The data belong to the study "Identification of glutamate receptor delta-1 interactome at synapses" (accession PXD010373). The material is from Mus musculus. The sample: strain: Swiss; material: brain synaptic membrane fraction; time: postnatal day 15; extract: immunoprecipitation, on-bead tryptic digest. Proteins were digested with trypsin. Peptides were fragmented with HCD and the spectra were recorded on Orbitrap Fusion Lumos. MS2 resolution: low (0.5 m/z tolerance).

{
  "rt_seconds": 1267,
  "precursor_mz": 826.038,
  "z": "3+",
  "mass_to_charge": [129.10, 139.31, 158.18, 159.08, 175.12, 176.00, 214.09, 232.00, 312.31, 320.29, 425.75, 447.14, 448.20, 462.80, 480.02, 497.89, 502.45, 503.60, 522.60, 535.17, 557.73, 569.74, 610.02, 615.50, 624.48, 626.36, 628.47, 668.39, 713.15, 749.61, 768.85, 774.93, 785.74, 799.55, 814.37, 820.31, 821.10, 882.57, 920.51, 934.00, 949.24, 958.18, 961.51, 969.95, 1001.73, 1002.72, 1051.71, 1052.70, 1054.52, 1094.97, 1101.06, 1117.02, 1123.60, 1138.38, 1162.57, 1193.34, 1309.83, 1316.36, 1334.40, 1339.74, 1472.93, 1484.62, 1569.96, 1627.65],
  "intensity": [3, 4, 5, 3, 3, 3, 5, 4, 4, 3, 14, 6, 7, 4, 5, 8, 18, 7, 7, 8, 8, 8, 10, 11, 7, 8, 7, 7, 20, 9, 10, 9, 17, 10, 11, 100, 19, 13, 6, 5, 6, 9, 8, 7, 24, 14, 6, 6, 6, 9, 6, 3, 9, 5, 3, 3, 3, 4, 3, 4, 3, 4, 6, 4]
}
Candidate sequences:
* SGSGWSSSRGPYESGSGHSSGLGHR (0.99)
Explained intensity: 48%; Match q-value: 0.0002; Observed mass: 2475.092 Da; Order taken from the database: S1-S3, S8-E13, S14-G15, S20-L22
What each peak is:
y1 175.12
y2 312.31
y6 626.36
y8²⁺ 425.75
y10²⁺ 497.89
y12 1138.38
y12²⁺ 569.74
y18³⁺ 610.02
y19²⁺ 958.18
y20²⁺ 1001.73
y21²⁺ 1094.97
b3 232.00
b16²⁺ 785.74
b18²⁺ 882.57
b22²⁺ 1054.52
y1-NH3 158.18
b3-H2O 214.09
y7 or b14²⁺ 713.15
prec-H2O³⁺ 820.31